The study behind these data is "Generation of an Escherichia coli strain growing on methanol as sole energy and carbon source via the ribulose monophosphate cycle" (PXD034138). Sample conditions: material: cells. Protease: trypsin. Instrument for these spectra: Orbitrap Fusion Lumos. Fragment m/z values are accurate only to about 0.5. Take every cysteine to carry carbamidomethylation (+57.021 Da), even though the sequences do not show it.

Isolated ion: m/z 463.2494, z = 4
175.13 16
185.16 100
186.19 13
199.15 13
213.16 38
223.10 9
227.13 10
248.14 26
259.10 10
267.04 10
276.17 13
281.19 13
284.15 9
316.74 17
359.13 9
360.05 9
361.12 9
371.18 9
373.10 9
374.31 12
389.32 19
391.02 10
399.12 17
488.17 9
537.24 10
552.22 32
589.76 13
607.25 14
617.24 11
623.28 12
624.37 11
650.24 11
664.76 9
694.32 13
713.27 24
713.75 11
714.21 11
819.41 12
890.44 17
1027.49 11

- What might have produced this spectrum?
    VIIVPDGEHAGKRDDTK, probability 99%

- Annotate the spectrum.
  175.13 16 ?
185.16 100 a(2)
186.19 13 ?
199.15 13 ?
213.16 38 b(2)
223.10 9 ?
227.13 10 ?
248.14 26 y(2)
259.10 10 ?
267.04 10 ?
276.17 13 ?
281.19 13 ?
284.15 9 ?
316.74 17 ?
359.13 9 ?
360.05 9 ?
361.12 9 ?
371.18 9 ?
373.10 9 ?
374.31 12 ?
389.32 19 ?
391.02 10 ?
399.12 17 ?
488.17 9 ?
537.24 10 ?
552.22 32 ?
589.76 13 ?
607.25 14 y(11)^2
617.24 11 y(5)-17
623.28 12 ?
624.37 11 ?
650.24 11 ?
664.76 9 y(12)^2
694.32 13 b(7)
713.27 24 y(13)^2
713.75 11 ?
714.21 11 ?
819.41 12 y(7)
890.44 17 y(8)
1027.49 11 y(9)

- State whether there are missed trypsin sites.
  2 (after K12 and R13).

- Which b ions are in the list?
  b2 and b7.